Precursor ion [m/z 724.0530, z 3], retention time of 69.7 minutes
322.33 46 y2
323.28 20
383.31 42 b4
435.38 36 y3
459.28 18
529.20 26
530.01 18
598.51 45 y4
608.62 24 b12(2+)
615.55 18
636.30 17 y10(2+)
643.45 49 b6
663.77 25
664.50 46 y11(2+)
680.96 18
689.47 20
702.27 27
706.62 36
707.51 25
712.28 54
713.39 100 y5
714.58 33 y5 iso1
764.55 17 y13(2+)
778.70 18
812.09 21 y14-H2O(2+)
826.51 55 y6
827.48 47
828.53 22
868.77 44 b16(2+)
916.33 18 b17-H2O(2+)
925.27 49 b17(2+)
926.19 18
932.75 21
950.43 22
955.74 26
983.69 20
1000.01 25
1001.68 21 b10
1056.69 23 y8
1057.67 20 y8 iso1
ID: GPVEFLSLGTLTEIDYLFR (0.99)
Modified residues: none | Molecular formula: C102H156N22O30 | Calculated monoisotopic mass: 2169.1358 Da | Error: +0.6 ppm | Bond coverage: 12 of 18 | Protein match: Inosineuridine preferring nucleoside hydrolase family protein (ACA1_101060, L8GG65) | Protein positions: 143-161 | Taxon: Acanthamoeba castellanii | Observed mass: 2169.137 Da | Specificity: one end was not made by the enzyme

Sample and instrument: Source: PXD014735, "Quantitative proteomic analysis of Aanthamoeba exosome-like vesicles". Taxonomy: Acanthamoeba castellanii. The study characterises extracellular vesicles released by the free-living amoeba Acanthamoeba castellanii and tests their effects on host cells. Vesicles purified from culture supernatant were profiled by label-free LC-MS/MS proteomics in a single run. Proteolysis was carried out with trypsin. MS2 spectra: CID, acquired on LTQ Orbitrap. Expect fragment mass errors of up to 0.5 m/z.